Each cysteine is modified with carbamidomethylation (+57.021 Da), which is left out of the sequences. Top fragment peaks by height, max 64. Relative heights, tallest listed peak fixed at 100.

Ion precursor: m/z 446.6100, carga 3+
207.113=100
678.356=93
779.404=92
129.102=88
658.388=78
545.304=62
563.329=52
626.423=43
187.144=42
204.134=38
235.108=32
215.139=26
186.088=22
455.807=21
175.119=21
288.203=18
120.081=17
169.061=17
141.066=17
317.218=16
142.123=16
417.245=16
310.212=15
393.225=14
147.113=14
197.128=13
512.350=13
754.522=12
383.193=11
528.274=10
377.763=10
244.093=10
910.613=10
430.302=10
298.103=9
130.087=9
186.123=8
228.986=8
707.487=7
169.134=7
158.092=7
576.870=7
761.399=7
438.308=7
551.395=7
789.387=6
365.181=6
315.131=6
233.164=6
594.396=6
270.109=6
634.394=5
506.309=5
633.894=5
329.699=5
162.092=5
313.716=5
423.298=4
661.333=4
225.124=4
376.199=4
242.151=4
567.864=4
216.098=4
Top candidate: ANELGVKPVLIGK - 0.99
Modified residues: none | Theoretical neutral mass: 1336.8078 Da | Mass error: +0.2 ppm | Cleavages seen: 10 of 12 | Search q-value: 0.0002 | Stretches of unproven order: G5-V6, P8-V9
Matched peaks: y(1) (147.11), y(2) (204.13), y(3) (317.22), y(4) (430.30), y(6) (626.42), y(6)++ (313.72), y(7) (754.52), y(7)++ (377.76), y(9) (910.61), y(9)++ (455.81), y(10)++ (512.35), y(11)++ (576.87), y(12)++ (633.89), b(2) (186.09), b(3) (315.13), y(1)-H2O (129.10), y(1)-NH3 (130.09), y(2)-H2O (186.12), y(11)-H2O++ (567.86), b(2)-NH3 (169.06), b(3)-NH3 (298.10), a(2) (158.09), int(PVL) (310.21), int(PVLI) (423.30), int(KPVL) (438.31), y(12)++ iso1 (634.39)

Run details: Proteolytic enzyme: trypsin. Instrument and fragmentation method: Orbitrap Exploris 480, HCD.